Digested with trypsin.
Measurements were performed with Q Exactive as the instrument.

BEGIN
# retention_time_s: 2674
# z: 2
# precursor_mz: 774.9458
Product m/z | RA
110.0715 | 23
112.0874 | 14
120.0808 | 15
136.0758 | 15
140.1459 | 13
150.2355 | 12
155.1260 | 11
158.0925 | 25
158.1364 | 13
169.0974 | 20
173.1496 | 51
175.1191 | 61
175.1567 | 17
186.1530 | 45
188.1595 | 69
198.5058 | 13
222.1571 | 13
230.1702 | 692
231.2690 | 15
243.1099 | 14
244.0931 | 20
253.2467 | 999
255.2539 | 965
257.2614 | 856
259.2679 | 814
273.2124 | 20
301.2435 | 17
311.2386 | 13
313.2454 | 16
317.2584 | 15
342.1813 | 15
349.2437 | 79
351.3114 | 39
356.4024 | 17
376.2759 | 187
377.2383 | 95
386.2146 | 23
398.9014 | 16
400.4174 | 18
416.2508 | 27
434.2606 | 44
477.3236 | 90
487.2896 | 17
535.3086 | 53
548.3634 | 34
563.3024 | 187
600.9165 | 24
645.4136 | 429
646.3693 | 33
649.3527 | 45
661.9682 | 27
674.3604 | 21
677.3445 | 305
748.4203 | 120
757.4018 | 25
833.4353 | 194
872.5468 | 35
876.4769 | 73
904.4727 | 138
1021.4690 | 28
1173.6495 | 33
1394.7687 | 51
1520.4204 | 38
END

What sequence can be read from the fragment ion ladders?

The precursor at m/z 774.9458, charge 2+, has a neutral mass of 1547.877 Da.

y fragments, read from the C-terminus, starting with one water and one proton (19.018):
y1 376.2759: +357.2581 = K(+229.16)
y2 477.3236: +101.0477 = T
y3 548.3634: +71.0398 = A
y4 645.4136: +97.0502 = P
y(n) 872.5468: +227.1332 = a gap (could be A + R, or L/I + N, or Q + V, in either order)
Difference between MH+ and the last y ion: 676.34 = an unassigned stretch

The b-ion series, read from the N-terminus, with a start of 1.007 (one proton):
b1 377.2383: +376.2310 = F with the terminal +229.16
b2 434.2606: +57.0223 = G
b3 563.3024: +129.0418 = E
b4 677.3445: +114.0421 = N
b(n) 833.4353: +156.0908 = a gap (could be R, or G + V, in either order)
b(n) 904.4727: +71.0374 = A

Together the steps give (+229.16)-FGEN<gap 156.0908>APATK(+229.16), with each open stretch written as its mass.

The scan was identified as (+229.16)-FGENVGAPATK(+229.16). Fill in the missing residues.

The gap of 156.0908 is VG, calculated 156.090.
Total: 1547.871 Da calculated, 1547.877 Da from the precursor.

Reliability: almost certain
Fragment matches: 120.0808 = imm. F, 230.1702 = cleaved tag, 349.2437 = a1, 376.2759 = y1, 377.2383 = b1, 416.2508 = b2-H2O, 434.2606 = b2, 477.3236 = y2, 535.3086 = a3, 548.3634 = y3, 563.3024 = b3, 645.4136 = y4, 649.3527 = a4, 677.3445 = b4, 833.4353 = b6, 872.5468 = y7, 876.4769 = a7, 904.4727 = b7